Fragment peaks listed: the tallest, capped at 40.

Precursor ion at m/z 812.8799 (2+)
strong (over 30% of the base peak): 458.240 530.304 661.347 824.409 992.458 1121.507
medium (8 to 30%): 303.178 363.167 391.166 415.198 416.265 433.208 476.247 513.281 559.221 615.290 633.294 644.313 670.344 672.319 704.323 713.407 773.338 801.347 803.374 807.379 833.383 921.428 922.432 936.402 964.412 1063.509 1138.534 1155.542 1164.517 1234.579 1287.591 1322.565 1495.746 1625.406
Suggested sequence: AGDFLEAN(-17.03)YMNLQR (probable, 90%)
Molecular formula: C71H105N19O23S | Calculated mass: 1623.7351 Da | Precursor mass error: +6.2 ppm | Bond coverage: 9 of 13 | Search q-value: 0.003 | Measured neutral mass: 1623.745 Da | Residues whose order the peaks leave open: A1-F4, Q13-R14
Ions assigned: 303.178 (y2) | 363.167 (a4) | 391.166 (b4) | 416.265 (y3) | 433.208 (internal-GDFL) | 513.281 (y4-NH3) | 530.304 (y4) | 633.294 (b6) | 644.313 (y5-NH3) | 661.347 (y5) | 704.323 (b7) | 801.347 (b8) | 807.379 (y6-NH3) | 824.409 (y6) | 921.428 (y7) | 964.412 (b9) | 992.458 (y8) | 1121.507 (y9) | 1234.579 (y10) | 1322.565 (b12)

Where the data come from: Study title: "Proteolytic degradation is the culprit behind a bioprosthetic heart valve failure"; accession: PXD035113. The biological material was derived from Homo sapiens. The study asks which factors drive structural valve deterioration of bioprosthetic heart valves fixed with ethylene glycol diglycidyl ether (EGDE) instead of glutaraldehyde. Proteomes of EGDE-treated bioprosthetic valves explanted because of structural valve deterioration were compared with native aortic valves excised for calcific aortic valve disease. Proteolysis was carried out with trypsin. Instrument of acquisition: maXis.